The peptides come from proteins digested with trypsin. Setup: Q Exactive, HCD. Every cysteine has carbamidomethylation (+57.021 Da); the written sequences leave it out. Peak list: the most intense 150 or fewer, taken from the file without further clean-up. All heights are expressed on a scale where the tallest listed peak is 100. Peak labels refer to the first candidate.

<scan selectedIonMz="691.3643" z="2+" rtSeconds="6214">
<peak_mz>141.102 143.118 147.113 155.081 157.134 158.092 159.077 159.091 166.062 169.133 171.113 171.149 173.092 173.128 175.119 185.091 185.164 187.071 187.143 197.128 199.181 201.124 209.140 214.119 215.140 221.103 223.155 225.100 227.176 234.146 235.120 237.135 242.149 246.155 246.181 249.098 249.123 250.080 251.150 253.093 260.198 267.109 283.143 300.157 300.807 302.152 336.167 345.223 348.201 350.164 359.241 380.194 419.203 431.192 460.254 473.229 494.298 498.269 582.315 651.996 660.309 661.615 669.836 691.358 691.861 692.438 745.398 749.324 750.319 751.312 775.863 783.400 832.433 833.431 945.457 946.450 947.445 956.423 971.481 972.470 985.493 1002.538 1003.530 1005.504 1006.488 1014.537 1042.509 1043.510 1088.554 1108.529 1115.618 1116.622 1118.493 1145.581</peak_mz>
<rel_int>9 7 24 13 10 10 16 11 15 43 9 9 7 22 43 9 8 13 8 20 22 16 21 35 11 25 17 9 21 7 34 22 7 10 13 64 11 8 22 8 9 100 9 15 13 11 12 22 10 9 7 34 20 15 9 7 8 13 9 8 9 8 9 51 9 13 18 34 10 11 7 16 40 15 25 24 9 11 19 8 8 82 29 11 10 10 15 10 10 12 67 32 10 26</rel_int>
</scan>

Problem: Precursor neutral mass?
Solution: Using (m/z − 1.00728) × 2, the mass is 1380.714 Da.

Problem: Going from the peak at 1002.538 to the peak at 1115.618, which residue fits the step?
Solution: Observed 113.080, residue mass 113.084, matched to leucine or isoleucine (L/I).

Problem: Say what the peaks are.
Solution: 175.119 = y1, 246.155 = y2, 359.241 = y3, 745.398 = y6, 832.433 = y7, 1002.538 = y9, 1115.618 = y10, 267.109 = b2, 380.194 = b3, 158.092 = y1-NH3, 249.098 = b2-H2O, 419.203 = b4-H2O, 159.091 = imm. W, 833.431 = y7 M+1, 1116.622 = y10 M+1

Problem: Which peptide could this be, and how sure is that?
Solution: EHLGLSWAELAR
How sure: 99%